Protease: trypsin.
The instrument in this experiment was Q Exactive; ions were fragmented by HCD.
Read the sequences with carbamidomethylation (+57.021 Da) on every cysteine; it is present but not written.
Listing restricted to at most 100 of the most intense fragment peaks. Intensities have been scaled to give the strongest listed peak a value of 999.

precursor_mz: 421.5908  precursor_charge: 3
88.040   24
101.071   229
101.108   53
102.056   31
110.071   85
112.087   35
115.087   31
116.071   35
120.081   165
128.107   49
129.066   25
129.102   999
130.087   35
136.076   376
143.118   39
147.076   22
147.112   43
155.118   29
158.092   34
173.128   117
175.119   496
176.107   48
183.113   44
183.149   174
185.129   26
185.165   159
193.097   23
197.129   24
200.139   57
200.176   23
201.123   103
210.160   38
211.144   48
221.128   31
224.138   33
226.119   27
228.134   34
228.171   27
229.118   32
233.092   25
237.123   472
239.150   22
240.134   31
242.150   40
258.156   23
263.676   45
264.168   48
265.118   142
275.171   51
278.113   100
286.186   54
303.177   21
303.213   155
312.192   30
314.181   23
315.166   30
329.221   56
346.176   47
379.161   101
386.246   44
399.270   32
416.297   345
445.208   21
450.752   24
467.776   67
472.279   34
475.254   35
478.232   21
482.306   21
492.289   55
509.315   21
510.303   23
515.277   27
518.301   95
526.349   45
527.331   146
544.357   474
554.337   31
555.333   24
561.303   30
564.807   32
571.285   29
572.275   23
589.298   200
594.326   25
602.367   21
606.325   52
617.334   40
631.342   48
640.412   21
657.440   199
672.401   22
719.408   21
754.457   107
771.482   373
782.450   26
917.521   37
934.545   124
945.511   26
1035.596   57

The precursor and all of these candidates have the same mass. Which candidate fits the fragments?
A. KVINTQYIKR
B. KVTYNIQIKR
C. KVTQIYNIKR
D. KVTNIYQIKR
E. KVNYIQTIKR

It is B, KVTYNIQIKR. Ion matches (b and y): 6 for A, 15 for B, 9 for C, 11 for D and 6 for E.

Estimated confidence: 99%
Peak assignments: {"y1": 175.119, "y2": 303.213, "y3": 416.297, "y4": 544.357, "y5": 657.440, "y6": 771.482, "y6^2": 386.246, "y7": 934.545, "y7^2": 467.776, "y8": 1035.596, "y8^2": 518.301, "b2": 228.171, "b3": 329.221, "b5": 606.325, "b6": 719.408, "y1-17": 158.092, "y2-17": 286.186, "y3-17": 399.270, "y3-17^2": 200.139, "y4-18": 526.349, "y4-17": 527.331, "y4-17^2": 264.168, "y5-17": 640.412, "y6-17": 754.457, "y7-17": 917.521, "b2-18": 210.160, "b2-17": 211.144, "b3-17": 312.192, "b4-17": 475.254, "b5-17": 589.298, "a1": 101.108, "a2": 200.176, "internal VT-28": 173.128, "internal VT-18": 183.113, "internal VT": 201.123, "internal NI": 228.134, "internal TY-28": 237.123, "internal IQ": 242.150, "internal TY": 265.118, "internal YN": 278.113, "internal TYN": 379.161, "internal VTYN": 478.232, "Imm-Q": 101.071, "Imm-R-17": 112.087, "Imm-Y": 136.076}